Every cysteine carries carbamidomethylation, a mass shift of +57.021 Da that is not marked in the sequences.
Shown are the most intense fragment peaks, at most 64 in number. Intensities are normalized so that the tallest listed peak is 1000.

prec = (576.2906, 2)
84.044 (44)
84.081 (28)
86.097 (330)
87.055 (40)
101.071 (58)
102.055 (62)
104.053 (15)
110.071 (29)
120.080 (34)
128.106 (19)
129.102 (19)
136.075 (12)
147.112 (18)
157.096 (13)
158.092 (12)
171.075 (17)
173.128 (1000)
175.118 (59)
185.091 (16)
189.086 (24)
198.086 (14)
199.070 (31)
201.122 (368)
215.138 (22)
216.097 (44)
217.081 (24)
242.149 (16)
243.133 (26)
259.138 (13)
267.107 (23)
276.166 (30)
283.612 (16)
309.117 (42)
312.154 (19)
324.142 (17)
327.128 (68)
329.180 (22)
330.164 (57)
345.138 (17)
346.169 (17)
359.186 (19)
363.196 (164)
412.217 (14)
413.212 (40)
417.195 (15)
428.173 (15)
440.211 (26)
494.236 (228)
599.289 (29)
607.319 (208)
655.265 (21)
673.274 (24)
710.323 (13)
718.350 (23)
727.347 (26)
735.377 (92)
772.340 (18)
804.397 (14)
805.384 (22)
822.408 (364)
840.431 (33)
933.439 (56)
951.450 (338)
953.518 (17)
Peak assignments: {"y(1)+ +R": 175.118, "y(2)+ +T": 276.166, "y(3)+ +S": 363.196, "y(4)+ +M": 494.236, "y(5)+ +L": 607.319, "y(6)+ +Q": 735.377, "y(7)+ +S": 822.408, "y(8)+ +E": 951.450, "b(2)+ +SL": 201.122, "b(3)+ +E": 330.164, "b(4)+ +S": 417.195, "y(1)-NH3+": 158.092, "y(2)-NH3+": 259.138, "y(3)-NH3+": 346.169, "y(6)-NH3+": 718.350, "y(6)-H2O++": 359.186, "y(7)-H2O+": 804.397, "y(7)-NH3+": 805.384, "y(8)-H2O+": 933.439, "b(3)-H2O+": 312.154, "a(2)+": 173.128, "internal-ST-H2O": 171.075, "internal-ST": 189.086, "internal-SQ-H2O": 198.086, "internal-ES-H2O": 199.070, "internal-LE-CO": 215.138, "internal-SQ": 216.097, "internal-ES": 217.081, "internal-QL": 242.149, "internal-LE": 243.133, "internal-ESQ-H2O": 327.128, "internal-SQL": 329.180, "internal-ESQ": 345.138, "immonium E-H2O": 84.044, "immonium L/I": 86.097, "immonium Q": 101.071, "immonium E": 102.055, "immonium M": 104.053}
Interpretation: SLESQLMSTR
Confidence in the match: 0.99
Competing matches: none in contention
Modified residues: none; Elemental formula: C46H82N14O18S; Intensity explained: 87%; Backbone bonds with an ion: 8 of 9; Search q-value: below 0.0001; From protein: POF1B helix-loop-helix domain-containing protein (pof1b, A0A671VND1); Taxon: Sparus aurata; Stretches of unproven order: S1-L2

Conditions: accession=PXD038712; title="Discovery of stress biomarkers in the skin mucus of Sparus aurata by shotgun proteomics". The sample is from Sparus aurata. Sample details: material: skin mucus; treatment: repeated net-handling. Enzyme used for proteolysis: trypsin. Acquisition was done on Q Exactive.